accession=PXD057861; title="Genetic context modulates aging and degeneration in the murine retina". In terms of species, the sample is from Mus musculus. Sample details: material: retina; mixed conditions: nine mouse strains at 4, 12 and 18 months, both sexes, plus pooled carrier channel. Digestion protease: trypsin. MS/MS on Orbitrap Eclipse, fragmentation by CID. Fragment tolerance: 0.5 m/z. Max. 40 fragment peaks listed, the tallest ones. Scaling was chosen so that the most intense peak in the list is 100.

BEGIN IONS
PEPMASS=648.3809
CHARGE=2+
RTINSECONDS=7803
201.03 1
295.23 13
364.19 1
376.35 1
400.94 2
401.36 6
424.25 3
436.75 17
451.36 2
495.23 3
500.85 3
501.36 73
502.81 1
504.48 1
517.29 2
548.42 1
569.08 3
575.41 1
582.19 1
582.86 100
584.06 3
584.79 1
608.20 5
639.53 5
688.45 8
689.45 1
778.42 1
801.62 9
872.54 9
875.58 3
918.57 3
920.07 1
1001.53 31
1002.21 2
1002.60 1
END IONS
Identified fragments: 295.23 is y2 +YL; 424.25 is y3 +E; 495.23 is y4 +A; 608.20 is y5 +L; 688.45 is b4; 801.62 is b5 +L; 872.54 is b6 +A; 1001.53 is b7 +E; 639.53 is precursor-18^2+; 689.45 is b4 13C
Top candidate: (tmtpro)-AQAILAEYL - 99%
Mods: a TMTpro tag on the N-terminus | Formula: C54[13C]7H99N11[15N]2O17 | Monoisotopic mass: 1294.7457 Da | Intensity explained: 27% | Bonds covered: 4 of 8 | Protein's organism: Mus musculus